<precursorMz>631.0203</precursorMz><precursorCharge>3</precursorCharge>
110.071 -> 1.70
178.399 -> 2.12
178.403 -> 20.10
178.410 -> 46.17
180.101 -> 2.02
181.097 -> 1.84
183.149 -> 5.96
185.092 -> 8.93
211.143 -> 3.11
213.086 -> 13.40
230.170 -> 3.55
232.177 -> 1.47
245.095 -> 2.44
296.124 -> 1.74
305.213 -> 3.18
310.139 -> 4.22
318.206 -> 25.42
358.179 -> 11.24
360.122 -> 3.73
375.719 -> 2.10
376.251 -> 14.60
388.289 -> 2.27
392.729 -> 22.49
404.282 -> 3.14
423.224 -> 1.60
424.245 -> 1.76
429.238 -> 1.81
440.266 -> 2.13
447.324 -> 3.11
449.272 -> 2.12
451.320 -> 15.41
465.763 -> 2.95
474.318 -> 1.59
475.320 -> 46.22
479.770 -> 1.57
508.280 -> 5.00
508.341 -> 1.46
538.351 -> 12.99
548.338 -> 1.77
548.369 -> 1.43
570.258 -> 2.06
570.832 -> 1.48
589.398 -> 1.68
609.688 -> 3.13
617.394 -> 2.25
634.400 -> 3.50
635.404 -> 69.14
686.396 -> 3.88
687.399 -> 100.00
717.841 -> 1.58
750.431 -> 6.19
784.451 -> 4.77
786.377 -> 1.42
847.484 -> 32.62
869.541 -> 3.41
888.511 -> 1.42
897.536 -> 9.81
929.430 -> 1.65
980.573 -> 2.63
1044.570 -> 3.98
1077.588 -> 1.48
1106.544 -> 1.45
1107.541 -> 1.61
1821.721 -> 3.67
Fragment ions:
| m/z | ion |
|---|---|
| 451.32 | y1 |
| 538.35 | y2 |
| 635.40 | y3 |
| 318.21 | y3^2+ |
| 750.43 | y4 |
| 375.72 | y4^2+ |
| 847.48 | y5 |
| 424.25 | y5^2+ |
| 376.25 | b1 |
| 475.32 | b2 |
| 687.40 | b4 |
| 784.45 | b5 |
| 897.54 | b6 |
| 1044.57 | b7 |
| 617.39 | y3-H2O |
| 980.57 | b7-CH4SO |
| 447.32 | a2 |
| 869.54 | a6 |
| 609.69 | p-CH4SO^3+ |
| 183.15 | internal PL-CO |
| 185.09 | internal PS |
| 211.14 | internal PL |
| 213.09 | internal PD |
| 245.10 | internal M[Oxidation]P |
| 310.14 | internal PDP |
| 358.18 | internal PLM[Oxidation] |
| 360.12 | internal M[Oxidation]PD |
| 423.22 | internal PDPL |
| 570.26 | internal PDPLM[Oxidation] |
| 305.21 | whole tag |
Putative peptide: [TMTpro]-AVPDPLM[Oxidation]PDPSK[TMTpro]
P(correct): 99%
Not ruled out: none close
Chemical formula: C72[13C]14H141N15[15N]4O25S
Calculated monoisotopic mass: 1890.0418 Da
Species: Homo sapiens
Measured neutral mass: 1890.039 Da
Specificity: one end was not made by the enzyme
Order not fixed by the main ion series: P3-D4

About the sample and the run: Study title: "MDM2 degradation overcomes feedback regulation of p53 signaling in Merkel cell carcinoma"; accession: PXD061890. The biological material was derived from Homo sapiens. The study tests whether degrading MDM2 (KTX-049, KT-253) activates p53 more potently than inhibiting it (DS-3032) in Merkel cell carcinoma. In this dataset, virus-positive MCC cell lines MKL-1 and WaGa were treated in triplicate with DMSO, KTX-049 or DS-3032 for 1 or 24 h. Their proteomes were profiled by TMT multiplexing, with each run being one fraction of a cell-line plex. The protease used was trypsin. Spectra were acquired by HCD fragmentation; the instrument was Orbitrap Fusion Lumos.